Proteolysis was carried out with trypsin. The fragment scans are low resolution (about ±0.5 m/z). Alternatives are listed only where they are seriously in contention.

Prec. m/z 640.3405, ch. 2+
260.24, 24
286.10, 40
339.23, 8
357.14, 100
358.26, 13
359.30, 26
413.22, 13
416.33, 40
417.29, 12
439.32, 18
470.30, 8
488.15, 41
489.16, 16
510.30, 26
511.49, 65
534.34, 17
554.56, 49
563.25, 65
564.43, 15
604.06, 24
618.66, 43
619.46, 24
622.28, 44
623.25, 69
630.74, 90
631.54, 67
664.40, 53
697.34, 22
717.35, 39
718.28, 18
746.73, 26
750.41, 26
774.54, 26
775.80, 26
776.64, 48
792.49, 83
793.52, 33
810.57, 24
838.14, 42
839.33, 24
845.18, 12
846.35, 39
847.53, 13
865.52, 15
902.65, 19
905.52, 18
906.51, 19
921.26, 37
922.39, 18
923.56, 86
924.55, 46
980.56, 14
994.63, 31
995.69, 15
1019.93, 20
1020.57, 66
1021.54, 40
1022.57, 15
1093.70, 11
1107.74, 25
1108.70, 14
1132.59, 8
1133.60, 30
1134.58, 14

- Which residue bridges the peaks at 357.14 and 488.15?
  They sit 131.01 apart, and that matches methionine (M) (residue mass 131.04).

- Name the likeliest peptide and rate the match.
  [+43.0058]-ELAMQTFGVLK, probable

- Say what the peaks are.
  357.14 is b3, 923.56 is y8, 792.49 is y7, 1020.57 is b9, 563.25 is y5, 664.40 is y6, 554.56 is y10^2, 924.55 is y8 13C, 488.15 is b4, 416.33 is y4, 1021.54 is b9 13C, 286.10 is b2, 717.35 is b6, 846.35 is b7-18, 793.52 is y7 13C, 994.63 is y9, 1133.60 is b10, 359.30 is y3, 1107.74 is y10, 260.24 is y2, 906.51 is y8-17, 718.28 is b6 13C, 905.52 is y8-18, 489.16 is b4 13C, 564.43 is y5 13C, 995.69 is y9 13C, 1134.58 is b10 13C, 1108.70 is y10 13C, 847.53 is b7-18 13C, 358.26 is b3 13C, 417.29 is y4 13C, 470.30 is b4-18, 339.23 is b3-18

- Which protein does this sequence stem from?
  ATP-dependent RNA helicase DDX18 (DDX18, Q9NVP1, Homo sapiens), residues 262 to 272 (shared; other genes: 1).

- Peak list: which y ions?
  y2, y3, y4, y5, y6, y7, y8, y9 and y10.

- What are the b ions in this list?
  b2, b3, b4, b6, b9 and b10.